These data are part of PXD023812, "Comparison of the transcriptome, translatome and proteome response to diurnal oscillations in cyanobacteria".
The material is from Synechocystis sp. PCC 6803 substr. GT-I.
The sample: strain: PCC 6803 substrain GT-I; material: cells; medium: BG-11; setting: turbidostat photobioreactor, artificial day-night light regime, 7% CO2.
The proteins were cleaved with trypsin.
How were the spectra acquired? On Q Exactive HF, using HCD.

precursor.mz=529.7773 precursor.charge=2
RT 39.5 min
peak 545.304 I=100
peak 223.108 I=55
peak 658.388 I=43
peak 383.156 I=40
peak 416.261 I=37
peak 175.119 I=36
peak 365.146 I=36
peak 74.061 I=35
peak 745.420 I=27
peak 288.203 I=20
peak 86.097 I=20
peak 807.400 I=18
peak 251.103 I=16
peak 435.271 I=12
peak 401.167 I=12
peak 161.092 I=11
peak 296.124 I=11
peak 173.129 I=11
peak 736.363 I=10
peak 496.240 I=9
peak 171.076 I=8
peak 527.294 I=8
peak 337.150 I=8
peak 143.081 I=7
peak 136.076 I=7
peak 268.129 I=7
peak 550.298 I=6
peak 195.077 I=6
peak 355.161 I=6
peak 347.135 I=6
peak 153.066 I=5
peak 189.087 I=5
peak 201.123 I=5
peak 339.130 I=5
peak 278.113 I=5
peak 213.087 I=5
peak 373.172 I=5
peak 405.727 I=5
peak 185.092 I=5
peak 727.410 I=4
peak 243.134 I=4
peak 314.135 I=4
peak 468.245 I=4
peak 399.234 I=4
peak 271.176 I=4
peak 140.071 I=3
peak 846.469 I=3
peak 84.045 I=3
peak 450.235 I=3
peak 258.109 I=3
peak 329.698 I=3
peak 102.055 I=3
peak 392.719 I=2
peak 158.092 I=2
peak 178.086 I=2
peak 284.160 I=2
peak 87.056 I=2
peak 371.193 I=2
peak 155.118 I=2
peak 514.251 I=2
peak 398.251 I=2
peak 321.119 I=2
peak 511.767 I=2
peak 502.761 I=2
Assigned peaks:
y1 +R 175.12
y2 +I 288.20
y3 +Q 416.26
y4 +E 545.30
y5 +L 658.39
y5++ 329.70
y6 +S 745.42
y7 +T 846.47
b2 +[-17.0265]-QT 213.09
b3 +T 314.14
b4 +S 401.17
b5 +L 514.25
y1-NH3 158.09
y2-NH3 271.18
y3-H2O 398.25
y3-NH3 399.23
y4-H2O 527.29
y6-H2O 727.41
b2-H2O 195.08
b3-H2O 296.12
b4-H2O 383.16
b5-H2O 496.24
a1 84.05
a2 185.09
a4 373.17
int(TS-CO) 161.09
int(TS-H2O) 171.08
int(SL-CO) 173.13
int(TS) 189.09
int(SL) 201.12
int(LE) 243.13
int(EQ) 258.11
int(LEQ) 371.19
immonium T 74.06
immonium L/I 86.10
immonium E 102.06
Sequence: [-17.0265]-QTTSLEQIR (confidence 99%)
PTMs: cyclisation to pyroglutamate on the N-terminus
Elemental formula: C44H75N13O17
Calculated monoisotopic mass: 1057.5404 Da
Matched intensity: 68%
Backbone bonds with an ion: 7 of 8
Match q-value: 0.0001
Protein: Photosystem II extrinsic protein O (psbO, P10549)
Precursor neutral mass: 1057.540 Da
Residues the ladder does not order: Q1-T2